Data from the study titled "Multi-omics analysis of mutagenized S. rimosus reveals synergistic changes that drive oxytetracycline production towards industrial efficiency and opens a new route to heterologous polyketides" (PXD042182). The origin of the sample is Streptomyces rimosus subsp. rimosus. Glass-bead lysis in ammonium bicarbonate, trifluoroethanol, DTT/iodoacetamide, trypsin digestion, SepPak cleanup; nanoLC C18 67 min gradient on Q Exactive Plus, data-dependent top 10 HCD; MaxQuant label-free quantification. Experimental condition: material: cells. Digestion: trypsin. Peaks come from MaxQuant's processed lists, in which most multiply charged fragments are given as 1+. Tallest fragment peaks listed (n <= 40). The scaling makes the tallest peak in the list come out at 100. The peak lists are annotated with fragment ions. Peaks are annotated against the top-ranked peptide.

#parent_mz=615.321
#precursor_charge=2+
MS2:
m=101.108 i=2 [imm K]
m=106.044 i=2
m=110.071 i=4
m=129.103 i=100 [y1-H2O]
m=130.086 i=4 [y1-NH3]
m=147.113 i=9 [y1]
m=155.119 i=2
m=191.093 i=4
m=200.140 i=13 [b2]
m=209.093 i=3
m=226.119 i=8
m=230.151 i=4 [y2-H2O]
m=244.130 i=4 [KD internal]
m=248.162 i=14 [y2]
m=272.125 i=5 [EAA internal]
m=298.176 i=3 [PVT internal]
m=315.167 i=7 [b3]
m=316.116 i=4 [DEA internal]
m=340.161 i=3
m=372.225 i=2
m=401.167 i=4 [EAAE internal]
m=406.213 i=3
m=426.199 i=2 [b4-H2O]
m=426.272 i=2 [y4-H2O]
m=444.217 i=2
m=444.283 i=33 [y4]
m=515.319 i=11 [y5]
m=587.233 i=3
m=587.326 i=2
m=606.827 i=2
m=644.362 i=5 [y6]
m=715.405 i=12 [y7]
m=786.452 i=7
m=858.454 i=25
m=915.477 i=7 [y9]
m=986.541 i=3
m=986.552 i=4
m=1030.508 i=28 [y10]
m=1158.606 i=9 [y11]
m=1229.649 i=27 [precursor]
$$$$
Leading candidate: AKDEAAEAPVTK
Assignment confidence: 0.99
Calculated mass: 1228.6299 Da | Share of listed intensity explained: 80% | Backbone bonds with an ion: 9 of 11 | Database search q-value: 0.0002 | From protein: D-alanyl-D-alanine carboxypeptidase DacF (dacF, A0ABY3Z4N3) | Order not shown by the fragments: E4-A5, P9-V10